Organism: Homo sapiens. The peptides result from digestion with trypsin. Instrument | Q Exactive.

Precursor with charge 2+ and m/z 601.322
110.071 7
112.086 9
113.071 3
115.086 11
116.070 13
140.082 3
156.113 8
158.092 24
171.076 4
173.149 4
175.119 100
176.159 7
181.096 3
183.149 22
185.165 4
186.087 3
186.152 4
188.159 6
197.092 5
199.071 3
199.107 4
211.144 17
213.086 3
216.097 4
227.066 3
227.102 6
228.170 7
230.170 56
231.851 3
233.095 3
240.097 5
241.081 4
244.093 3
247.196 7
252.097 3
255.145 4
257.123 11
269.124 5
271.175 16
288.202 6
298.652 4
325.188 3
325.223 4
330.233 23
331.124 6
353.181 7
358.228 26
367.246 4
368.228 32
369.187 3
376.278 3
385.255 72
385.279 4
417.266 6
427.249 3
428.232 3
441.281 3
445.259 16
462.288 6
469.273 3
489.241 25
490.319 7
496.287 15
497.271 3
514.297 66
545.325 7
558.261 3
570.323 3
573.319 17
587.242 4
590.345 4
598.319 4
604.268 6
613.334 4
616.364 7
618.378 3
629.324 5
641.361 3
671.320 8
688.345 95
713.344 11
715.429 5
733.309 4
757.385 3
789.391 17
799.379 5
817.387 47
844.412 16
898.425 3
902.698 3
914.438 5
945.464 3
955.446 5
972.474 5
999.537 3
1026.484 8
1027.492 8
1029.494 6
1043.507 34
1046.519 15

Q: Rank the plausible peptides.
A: [TMT6plex]-QSQDEPLR
Match probability: 99%

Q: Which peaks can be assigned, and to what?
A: 112.086 = Imm-R-NH3; 158.092 = y1-NH3; 175.119 = y1; 183.149 = int(PL-CO); 199.107 = int(EP-CO); 211.144 = int(PL); 216.097 = int(SQ); 227.102 = int(EP); 230.170 = intact tag; 244.093 = int(QD); 271.175 = y2-NH3; 288.202 = y2; 330.233 = a1; 331.124 = int(SQD); 358.228 = b1; 367.246 = y3-H2O; 368.228 = y3-NH3; 385.255 = y3; 417.266 = a2; 427.249 = b2-H2O; 428.232 = b2-NH3; 445.259 = b2; 496.287 = y4-H2O; 497.271 = y4-NH3; 514.297 = y4; 545.325 = a3; 573.319 = b3; 629.324 = y5; 671.320 = b4-NH3; 688.345 = b4; 757.385 = y6; 789.391 = a5; 799.379 = b5-H2O; 817.387 = b5; 844.412 = y7; 914.438 = b6